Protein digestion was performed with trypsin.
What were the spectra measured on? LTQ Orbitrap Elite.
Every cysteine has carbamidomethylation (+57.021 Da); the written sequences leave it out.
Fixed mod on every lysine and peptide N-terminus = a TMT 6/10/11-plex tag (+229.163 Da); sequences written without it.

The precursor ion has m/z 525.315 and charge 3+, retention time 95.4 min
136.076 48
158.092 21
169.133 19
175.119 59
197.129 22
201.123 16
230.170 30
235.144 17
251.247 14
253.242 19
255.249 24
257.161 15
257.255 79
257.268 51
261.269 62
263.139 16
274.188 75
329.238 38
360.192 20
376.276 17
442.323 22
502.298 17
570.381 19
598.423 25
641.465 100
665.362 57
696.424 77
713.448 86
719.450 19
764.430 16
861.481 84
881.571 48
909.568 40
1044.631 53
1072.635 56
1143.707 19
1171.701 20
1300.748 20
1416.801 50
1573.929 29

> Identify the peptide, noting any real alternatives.
VLRDPVYVEVR
Certainty: 99%

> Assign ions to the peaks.
136.08: immonium Y; 158.09: y1-NH3; 169.13: internal-PV-CO; 175.12: y1; 197.13: internal-PV; 230.17: tag ion; 235.14: internal-VY-CO; 257.16: y2-NH3; 263.14: internal-VY; 274.19: y2; 329.24: b1; 360.19: internal-PVY; 442.32: b2; 502.30: y4; 598.42: b3; 665.36: y5; 696.42: b4-NH3; 713.45: b4; 764.43: y6; 861.48: y7; 881.57: a6; 909.57: b6; 1072.64: b7; 1143.71: a8; 1171.70: b8; 1300.75: b9; 1573.93: precursor

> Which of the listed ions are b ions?
b1, b2, b3, b4, b6, b7, b8 and b9.

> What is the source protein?
Zona pellucida sperm-binding protein 4 (A0A3Q2CVQ4), residues 343 to 353 (other genes whose proteins hold it: 4).